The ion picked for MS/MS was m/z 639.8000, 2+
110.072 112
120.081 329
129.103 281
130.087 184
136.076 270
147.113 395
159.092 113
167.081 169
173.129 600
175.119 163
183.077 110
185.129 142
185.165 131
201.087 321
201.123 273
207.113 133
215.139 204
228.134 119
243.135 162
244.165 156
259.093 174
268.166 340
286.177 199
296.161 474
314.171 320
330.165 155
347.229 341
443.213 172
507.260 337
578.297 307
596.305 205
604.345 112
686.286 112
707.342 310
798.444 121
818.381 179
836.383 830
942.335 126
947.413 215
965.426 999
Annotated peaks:
129.10  y1-H2O+
130.09  y1-NH3+
147.11  y1+
173.13  int SL-CO
183.08  b2-H2O+
201.09  b2+
201.12  int SL
215.14  int LE-CO
243.14  int LE
259.09  int EE
286.18  a3+
296.16  b3-H2O+
314.17  b3+
330.17  int SLE
347.23  y3+
443.21  b4+
507.26  y4+
578.30  y5+
707.34  y6+
836.38  y7+
947.41  y8-H2O+
965.43  y8+
Peptide call: (ac)-ASLEEEAC(cam)SLK
Estimated confidence: firm
PTMs: acetylation on the N-terminus and carbamidomethylation on C8
Calculated monoisotopic mass: 1277.5809 Da
Bonds covered: 8 of 10
Source protein: 3'-5' RNA nuclease TATDN2 (TATDN2, Q93075)
Organism: Homo sapiens
Measured neutral mass: 1277.585 Da

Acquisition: Sample species: Homo sapiens. The method of fragmentation was HCD.